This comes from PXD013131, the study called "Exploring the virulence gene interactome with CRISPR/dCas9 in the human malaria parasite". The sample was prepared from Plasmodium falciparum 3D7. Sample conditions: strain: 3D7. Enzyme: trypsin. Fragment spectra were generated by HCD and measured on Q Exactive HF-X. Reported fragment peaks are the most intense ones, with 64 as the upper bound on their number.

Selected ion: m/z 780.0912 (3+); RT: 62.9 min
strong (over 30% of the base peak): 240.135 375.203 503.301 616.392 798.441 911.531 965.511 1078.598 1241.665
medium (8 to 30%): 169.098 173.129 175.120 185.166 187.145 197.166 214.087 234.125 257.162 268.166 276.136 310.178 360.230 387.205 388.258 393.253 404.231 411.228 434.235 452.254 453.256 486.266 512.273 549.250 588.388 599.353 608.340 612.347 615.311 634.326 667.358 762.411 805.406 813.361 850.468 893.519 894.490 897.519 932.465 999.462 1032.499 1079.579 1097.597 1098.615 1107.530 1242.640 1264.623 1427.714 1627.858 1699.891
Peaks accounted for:
393.253: y3+ +FVK
608.340: y5+ +NT
850.468: y7+ +NK
965.511: y8+ +D
1078.598: y9+ +L
1241.665: y10+ +Y
1427.714: y11+ +W
1627.858: y13+ +SI
798.441: b8+
911.531: b9+ +I
1097.597: b10+ +W
762.411: y12-NH3++
893.519: b9-H2O+
894.490: b9-NH3+
1079.579: b10-H2O+
1242.640: b11-H2O+
387.205: int(SIW)
Leading candidate: KANINVASIWYLDNKNTFVK
Est. probability: 90%
PTMs: none
Matched intensity: 34%
Bond coverage: 9 of 19
Neutral mass: 2337.252 Da
Residues the ladder does not order: K1-A7, N14-K15, N16-T17, F18-K20